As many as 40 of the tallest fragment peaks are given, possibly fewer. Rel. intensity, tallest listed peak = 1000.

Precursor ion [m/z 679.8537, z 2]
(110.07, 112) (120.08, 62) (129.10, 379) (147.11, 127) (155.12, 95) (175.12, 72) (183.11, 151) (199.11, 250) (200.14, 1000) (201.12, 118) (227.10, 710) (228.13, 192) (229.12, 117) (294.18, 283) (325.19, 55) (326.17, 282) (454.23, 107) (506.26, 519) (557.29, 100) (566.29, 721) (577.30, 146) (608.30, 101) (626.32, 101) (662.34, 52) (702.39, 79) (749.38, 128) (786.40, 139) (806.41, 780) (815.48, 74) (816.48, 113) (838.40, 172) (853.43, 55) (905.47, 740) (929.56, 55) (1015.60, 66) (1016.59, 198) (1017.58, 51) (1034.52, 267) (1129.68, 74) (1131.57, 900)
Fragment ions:
147.11,y1
294.18,y2
506.26,y4
577.30,y5
749.38,y7
806.41,y8
905.47,y9
1034.52,y10
1131.57,y11
566.29,y11++
228.13,b2
325.19,b3
454.23,b4
129.10,y1-H2O
557.29,y11-H2O++
200.14,a2
199.11,int(PE-CO)
201.12,int(EV-CO)
227.10,int(PE)
229.12,int(EV)
326.17,int(PEV)
120.08,immonium F
Candidates, best first:
- NLPEVGATAPDFK: 99%
Mass error: +3.7 ppm
Bond coverage: 9 of 12
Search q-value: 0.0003
Source protein: Thiol peroxidase (tpx, F0RDA7)
Protein positions: 16-28
Order taken from the database: N1-L2, A7-T8, P10-D11

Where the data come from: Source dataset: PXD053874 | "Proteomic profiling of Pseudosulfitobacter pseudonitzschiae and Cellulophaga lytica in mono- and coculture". Species listed for the study: Cellulophaga lytica and Pseudosulfitobacter pseudonitzschiae. The sample: material: cells from agar colonies; medium: RMAR agar (1.2% agar). Digestion protease: trypsin. The instrument was Orbitrap Exploris 480, and the fragmentation method was HCD.